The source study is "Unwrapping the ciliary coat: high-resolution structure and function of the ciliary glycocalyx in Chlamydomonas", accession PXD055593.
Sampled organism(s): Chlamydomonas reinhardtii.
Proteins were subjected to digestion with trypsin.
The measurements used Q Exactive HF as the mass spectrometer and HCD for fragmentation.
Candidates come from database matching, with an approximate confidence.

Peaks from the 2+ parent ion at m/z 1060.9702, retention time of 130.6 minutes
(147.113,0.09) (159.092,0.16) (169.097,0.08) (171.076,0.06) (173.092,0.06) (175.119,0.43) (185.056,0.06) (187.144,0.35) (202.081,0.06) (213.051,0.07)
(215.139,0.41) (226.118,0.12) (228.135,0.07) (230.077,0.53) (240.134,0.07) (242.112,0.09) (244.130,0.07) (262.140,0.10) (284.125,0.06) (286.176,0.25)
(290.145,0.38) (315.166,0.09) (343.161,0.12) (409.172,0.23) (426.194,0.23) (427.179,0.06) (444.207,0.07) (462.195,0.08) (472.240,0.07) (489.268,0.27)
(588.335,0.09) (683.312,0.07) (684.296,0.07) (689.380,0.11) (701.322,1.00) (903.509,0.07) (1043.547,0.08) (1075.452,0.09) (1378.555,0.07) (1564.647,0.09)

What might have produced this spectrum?
DNLTLWTSDMQDPAAGDDR (prob. 0.99)

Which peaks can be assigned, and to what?
immonium W at 159.09; int. PA at 169.10; y1 at 175.12; int. LT-28 at 187.14; a2 at 202.08; b2-17 at 213.05; int. LT at 215.14; int. NL at 228.14; b2 at 230.08; int. PAA at 240.13; int. DPA at 284.13; y2 at 290.15; a3 at 315.17; b3 at 343.16; b4-18 at 426.19; b4-17 at 427.18; b4 at 444.21; y4 at 462.20; y7-18 at 683.31; y7-17 at 684.30; y7 at 701.32; y10 at 1075.45; y13 at 1378.56; y14 at 1564.65

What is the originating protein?
14-3-3-like protein (P52908), residues 229 to 247.

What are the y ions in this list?
y1, y2, y4, y7, y10, y13 and y14.

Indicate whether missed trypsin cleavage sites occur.
No.